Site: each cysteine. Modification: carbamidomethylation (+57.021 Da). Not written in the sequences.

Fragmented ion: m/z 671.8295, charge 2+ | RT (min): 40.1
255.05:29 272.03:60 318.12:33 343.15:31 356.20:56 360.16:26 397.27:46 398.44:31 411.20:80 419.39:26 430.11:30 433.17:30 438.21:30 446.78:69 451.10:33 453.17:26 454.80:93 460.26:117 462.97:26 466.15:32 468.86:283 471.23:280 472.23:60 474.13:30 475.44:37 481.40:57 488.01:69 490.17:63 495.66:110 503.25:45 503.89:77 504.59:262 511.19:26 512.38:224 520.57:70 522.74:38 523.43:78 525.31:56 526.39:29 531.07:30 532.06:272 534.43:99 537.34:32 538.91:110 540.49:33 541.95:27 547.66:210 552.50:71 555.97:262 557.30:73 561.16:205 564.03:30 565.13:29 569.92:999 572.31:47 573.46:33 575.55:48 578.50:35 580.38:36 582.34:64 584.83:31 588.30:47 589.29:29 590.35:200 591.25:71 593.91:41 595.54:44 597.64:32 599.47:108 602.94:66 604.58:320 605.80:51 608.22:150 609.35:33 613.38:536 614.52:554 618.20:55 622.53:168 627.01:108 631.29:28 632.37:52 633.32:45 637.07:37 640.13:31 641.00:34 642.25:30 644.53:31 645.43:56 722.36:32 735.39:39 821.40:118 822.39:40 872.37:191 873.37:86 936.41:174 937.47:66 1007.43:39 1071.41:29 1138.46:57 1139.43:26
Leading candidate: DRAKHGGVDAMSV (confident, 99%)
Formula: C54H91N19O19S | Monoisotopic mass: 1341.6459 Da | Residues the ladder does not order: none
Ion assignments: b11(2+) (569.92) | y12(2+) (614.52) | b12(2+) (613.38) | b9(2+) (468.86) | b4 (471.23) | b5-H2O (590.35) | y9 (872.37) | b9 (936.41) | b5 (608.22) | b8 (821.40) | y9 isotope (873.37) | b9 isotope (937.47) | b2 (272.03) | b4 isotope (472.23) | b11 (1138.46) | b8 isotope (822.39) | b10 (1007.43) | y8 (735.39) | a5 (580.38) | b5 isotope (609.35) | y3-H2O (318.12) | b7 (722.36) | b3 (343.15) | b2-NH3 (255.05) | y11 (1071.41) | b4-H2O (453.17) | b11 isotope (1139.43)

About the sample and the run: The specimen is from Schizosaccharomyces pombe OY26. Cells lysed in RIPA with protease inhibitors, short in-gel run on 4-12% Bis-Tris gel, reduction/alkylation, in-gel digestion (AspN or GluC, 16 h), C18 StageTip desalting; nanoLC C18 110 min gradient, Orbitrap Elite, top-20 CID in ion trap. Sample details: strain: oy26; material: whole cell lysate; extract: in-gel digest with AspN. Enzyme: Asp-N. MS instrument: LTQ Orbitrap Elite | fragmentation: CID. MS2 resolution: low (0.5 m/z tolerance).